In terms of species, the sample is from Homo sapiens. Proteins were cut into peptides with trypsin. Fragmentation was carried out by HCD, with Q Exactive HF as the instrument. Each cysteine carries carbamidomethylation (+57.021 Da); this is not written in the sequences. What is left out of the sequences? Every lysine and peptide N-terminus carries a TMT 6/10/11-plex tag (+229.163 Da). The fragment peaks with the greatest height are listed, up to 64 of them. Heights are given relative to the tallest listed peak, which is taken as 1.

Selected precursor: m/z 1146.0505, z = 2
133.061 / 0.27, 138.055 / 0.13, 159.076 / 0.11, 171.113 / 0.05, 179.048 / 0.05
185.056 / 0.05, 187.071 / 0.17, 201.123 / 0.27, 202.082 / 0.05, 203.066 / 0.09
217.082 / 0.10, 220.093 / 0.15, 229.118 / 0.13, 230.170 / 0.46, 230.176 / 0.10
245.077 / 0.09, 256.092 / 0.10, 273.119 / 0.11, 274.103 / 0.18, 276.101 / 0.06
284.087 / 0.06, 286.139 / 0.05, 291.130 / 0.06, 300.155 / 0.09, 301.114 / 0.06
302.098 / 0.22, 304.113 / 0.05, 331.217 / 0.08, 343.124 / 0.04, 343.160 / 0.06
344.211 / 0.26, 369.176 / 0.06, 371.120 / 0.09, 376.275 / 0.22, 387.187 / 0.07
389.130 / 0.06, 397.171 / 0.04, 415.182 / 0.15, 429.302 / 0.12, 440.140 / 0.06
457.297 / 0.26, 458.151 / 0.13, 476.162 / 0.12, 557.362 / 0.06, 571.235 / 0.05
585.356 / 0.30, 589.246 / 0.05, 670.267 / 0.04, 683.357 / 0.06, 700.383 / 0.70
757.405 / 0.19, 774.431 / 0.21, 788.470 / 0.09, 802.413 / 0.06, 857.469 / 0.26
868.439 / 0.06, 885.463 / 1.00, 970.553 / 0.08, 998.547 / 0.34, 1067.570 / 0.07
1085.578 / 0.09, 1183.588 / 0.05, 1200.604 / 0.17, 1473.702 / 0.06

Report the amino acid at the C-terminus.
Asparagine [N].

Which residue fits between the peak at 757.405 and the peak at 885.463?
Observed 128.058, residue mass 128.059, matched to glutamine (Q).

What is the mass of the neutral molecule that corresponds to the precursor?
A neutral mass of 2290.086 Da follows from (m/z − 1.00728) × 2.

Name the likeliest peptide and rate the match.
  NLQDGQISDTGDLGEDIASN	99%

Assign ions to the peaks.
133.061 [y1], 159.076 [int TG], 171.113 [int LG], 187.071 [int GE], 201.123 [int IS], 202.082 [y2-H2O], 203.066 [y2-NH3], 217.082 [int DT], 220.093 [y2], 229.118 [int DL], 230.170 [tag ion], 245.077 [int ED], 273.119 [y3-H2O], 274.103 [y3-NH3], 284.087 [int GED-H2O], 286.139 [int GDL], 291.130 [y3], 300.155 [int LGE], 301.114 [int QDG], 302.098 [int GED], 304.113 [int SDT], 343.160 [int GDLG], 344.211 [b1], 387.187 [y4-NH3], 389.130 [int DTGD], 415.182 [int DLGE], 429.302 [a2], 457.297 [b2], 557.362 [a3], 585.356 [b3], 683.357 [b4-NH3], 700.383 [b4], 757.405 [b5], 857.469 [a6], 868.439 [b6-NH3], 885.463 [b6], 970.553 [a7], 998.547 [b7], 1067.570 [b8-H2O], 1085.578 [b8], 1183.588 [b9-NH3], 1200.604 [b9], 1473.702 [b12]